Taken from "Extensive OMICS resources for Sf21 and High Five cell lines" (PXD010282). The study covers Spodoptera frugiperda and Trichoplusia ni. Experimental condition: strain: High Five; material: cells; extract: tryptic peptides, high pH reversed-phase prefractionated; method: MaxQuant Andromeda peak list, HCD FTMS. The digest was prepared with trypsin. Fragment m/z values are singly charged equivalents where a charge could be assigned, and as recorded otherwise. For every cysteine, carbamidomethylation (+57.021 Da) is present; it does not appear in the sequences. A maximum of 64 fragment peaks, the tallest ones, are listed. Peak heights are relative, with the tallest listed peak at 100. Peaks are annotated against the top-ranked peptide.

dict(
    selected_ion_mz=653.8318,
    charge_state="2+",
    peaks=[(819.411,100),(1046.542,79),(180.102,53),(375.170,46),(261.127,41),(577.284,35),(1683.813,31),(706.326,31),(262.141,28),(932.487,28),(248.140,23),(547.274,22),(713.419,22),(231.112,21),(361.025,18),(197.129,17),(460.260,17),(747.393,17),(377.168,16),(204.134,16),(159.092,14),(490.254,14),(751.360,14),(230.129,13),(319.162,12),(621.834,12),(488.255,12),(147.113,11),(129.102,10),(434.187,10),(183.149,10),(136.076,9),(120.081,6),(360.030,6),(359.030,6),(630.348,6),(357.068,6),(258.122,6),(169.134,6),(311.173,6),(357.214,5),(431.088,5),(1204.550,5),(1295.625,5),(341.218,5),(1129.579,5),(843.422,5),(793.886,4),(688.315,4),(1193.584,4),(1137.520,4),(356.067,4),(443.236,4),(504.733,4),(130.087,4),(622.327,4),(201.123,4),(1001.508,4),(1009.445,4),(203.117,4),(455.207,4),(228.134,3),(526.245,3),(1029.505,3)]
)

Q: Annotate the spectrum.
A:
y1-H2O 129.102
y1-NH3 130.087
y1 147.113
b2-CH4SO 197.129
int. SL 201.123
int. NI 228.134
b2 261.127
y2 262.141
b3-CH4SO 311.173
int. NIL 341.218
b3 375.170
y3 377.168
a4 460.260
b4 488.255
y4 490.254
y5 577.284
p-CH4SO(2+) 621.834
y6-H2O 688.315
y6 706.326
y7 819.411
y8 932.487
y9-NH3 1029.505
y9 1046.542
y10-CH4SO 1129.579
y10 1193.584

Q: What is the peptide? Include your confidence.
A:
#1 LM[Oxidation]NILESLDDK (99%)

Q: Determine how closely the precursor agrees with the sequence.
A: Compared with the calculated m/z (653.8316), the error amounts to +0.3 ppm.

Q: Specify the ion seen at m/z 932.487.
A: m/z: 932.487 | Ion: y8 | Description: the last 8 residues (ILESLDDK), charge 1+